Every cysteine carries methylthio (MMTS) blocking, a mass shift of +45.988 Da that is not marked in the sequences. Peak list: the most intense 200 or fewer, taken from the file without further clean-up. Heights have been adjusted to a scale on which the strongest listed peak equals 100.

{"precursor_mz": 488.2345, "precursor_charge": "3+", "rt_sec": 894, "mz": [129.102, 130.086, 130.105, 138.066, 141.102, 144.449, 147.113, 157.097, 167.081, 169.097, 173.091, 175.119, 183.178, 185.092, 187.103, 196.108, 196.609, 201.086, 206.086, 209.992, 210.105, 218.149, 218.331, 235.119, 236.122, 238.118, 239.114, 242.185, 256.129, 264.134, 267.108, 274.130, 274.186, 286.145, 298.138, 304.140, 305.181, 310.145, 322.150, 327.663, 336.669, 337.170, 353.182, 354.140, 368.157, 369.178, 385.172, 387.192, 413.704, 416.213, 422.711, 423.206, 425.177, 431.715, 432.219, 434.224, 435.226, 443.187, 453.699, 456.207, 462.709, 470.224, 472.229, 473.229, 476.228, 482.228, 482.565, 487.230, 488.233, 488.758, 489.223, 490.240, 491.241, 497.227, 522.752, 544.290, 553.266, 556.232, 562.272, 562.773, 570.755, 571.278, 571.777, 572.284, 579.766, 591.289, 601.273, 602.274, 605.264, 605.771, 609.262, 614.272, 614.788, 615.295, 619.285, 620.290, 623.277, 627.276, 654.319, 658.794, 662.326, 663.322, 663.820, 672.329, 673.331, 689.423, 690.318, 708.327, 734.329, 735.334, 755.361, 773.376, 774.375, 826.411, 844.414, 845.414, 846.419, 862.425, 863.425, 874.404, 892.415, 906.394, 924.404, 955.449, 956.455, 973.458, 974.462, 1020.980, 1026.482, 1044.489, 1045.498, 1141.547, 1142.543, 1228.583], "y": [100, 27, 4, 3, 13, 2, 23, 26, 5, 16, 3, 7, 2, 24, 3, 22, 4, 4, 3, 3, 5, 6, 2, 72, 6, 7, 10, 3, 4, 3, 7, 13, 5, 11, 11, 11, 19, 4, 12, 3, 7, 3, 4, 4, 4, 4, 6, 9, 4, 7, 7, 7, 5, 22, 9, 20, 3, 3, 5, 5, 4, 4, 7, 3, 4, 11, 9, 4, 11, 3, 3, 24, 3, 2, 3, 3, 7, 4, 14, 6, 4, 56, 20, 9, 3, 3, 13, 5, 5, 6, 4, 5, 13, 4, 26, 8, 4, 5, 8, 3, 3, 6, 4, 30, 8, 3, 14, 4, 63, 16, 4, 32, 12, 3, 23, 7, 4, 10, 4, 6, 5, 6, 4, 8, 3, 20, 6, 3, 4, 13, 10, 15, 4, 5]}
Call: HPSPAEATTHESAK (very strong)
Molecular formula: C61H95N19O23 | Error: -2.2 ppm | Matched intensity: 77% | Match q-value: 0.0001 | Order not fixed by the main ion series: none
Ions assigned:
y1-H2O: 129.102
y1-NH3: 130.086
y1-H2O M+1: 130.105
PA-CO internal: 141.102
y1: 147.113
PS-CO internal: 157.097
PS-H2O internal: 167.081
PA internal: 169.097
AT internal: 173.091
PS internal: 185.092
AE internal: 201.086
b4++: 210.105
y2: 218.149
b2: 235.119
b2 M+1: 236.122
SPA-H2O internal: 238.118
TH internal: 239.114
SPA internal: 256.129
HE internal: 267.108
y5++: 286.145
PAE internal: 298.138
b3-H2O: 304.140
y3: 305.181
b6++: 310.145
b3: 322.150
y6-H2O++: 327.663
y6++: 336.669
y6++ M+1: 337.170
PSPA internal: 353.182
HES internal: 354.140
THE internal: 368.157
PAEA internal: 369.178
SPAE internal: 385.172
y7++: 387.192
y8-H2O++: 413.704
y4-H2O: 416.213
y8++: 422.711
HESA internal: 425.177
y4: 434.224
y4 M+1: 435.226
PAEAT internal: 470.224
b5-H2O: 472.229
b5-H2O M+1: 473.229
precursor-H2O+++: 482.228
precursor-H2O+++ M+1: 482.565
precursor+++: 488.233
b5: 490.240
b5 M+1: 491.241
y10++: 522.752
y5-H2O: 553.266
y11-H2O++: 562.272
y11-H2O++ M+1: 562.773
b11-H2O++: 570.755
y5: 571.278
y5 M+1: 572.284
b11++: 579.766
a6: 591.289
b6-H2O: 601.273
b6-H2O M+1: 602.274
b12-H2O++: 614.272
y12++: 614.788
y12++ M+1: 615.295
b6: 619.285
b6 M+1: 620.290
b12++: 623.277
y6-H2O: 654.319
b13++: 658.794
a7: 662.326
y13++: 663.322
y13++ M+1: 663.820
y6: 672.329
y6 M+1: 673.331
b7: 690.318
y7-H2O: 755.361
y7: 773.376
y7 M+1: 774.375
y8-H2O: 826.411
y8: 844.414
y8 M+1: 845.414
y8 M+2: 846.419
b9-H2O: 874.404
b9: 892.415
y9-H2O: 955.449
y9-H2O M+1: 956.455
y9: 973.458
y9 M+1: 974.462
y10-H2O: 1026.482
y10: 1044.489
y10 M+1: 1045.498
y11: 1141.547
y11 M+1: 1142.543
y12: 1228.583

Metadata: Organism: Marchantia polymorpha. Proteins were cut into peptides with trypsin. Instrument and fragmentation method: Orbitrap Exploris 480, HCD.